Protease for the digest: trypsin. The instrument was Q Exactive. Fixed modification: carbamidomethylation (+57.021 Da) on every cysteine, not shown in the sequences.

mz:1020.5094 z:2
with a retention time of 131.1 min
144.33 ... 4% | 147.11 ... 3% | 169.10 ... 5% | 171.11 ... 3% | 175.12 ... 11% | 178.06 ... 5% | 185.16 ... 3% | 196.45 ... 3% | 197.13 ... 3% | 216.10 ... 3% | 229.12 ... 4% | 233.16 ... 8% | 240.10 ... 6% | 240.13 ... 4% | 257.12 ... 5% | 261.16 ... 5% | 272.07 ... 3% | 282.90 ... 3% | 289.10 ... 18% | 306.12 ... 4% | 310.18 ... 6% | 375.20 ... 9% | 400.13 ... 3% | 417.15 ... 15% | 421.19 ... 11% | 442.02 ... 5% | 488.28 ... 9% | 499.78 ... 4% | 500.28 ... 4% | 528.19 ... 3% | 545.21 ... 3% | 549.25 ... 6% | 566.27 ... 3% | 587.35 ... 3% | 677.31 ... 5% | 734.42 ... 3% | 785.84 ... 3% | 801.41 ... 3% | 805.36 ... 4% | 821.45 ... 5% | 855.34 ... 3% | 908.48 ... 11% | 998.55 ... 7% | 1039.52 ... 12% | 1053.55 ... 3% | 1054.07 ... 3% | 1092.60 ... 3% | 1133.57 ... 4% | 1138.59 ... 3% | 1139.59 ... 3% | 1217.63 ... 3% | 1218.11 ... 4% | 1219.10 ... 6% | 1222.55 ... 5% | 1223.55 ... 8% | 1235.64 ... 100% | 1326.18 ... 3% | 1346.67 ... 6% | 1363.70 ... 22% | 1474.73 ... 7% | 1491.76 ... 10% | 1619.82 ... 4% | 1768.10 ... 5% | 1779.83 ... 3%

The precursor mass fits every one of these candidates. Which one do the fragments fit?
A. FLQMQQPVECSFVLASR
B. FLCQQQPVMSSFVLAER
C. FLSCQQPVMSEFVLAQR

Best fit: B

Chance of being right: 99%
Annotated peaks: y1 = 175.12, y3 = 375.20, y4 = 488.28, y5 = 587.35, y6 = 734.42, y7 = 821.45, y8 = 908.48, y9 = 1039.52, y10 = 1138.59, y11 = 1235.64, y12 = 1363.70, y13 = 1491.76, y14 = 1619.82, y15 = 1779.83, b2 = 261.16, b3 = 421.19, b4 = 549.25, b5 = 677.31, b6 = 805.36, y11-H2O = 1217.63, y12-NH3 = 1346.67, y13-NH3 = 1474.73, y14-H2O^2+ = 801.41, a2 = 233.16, int(PV) = 197.13, int(QQ) = 257.12, int(CQ) = 289.10, int(CQQ) = 417.15, int(CQQQ) = 545.21, y10 13C = 1139.59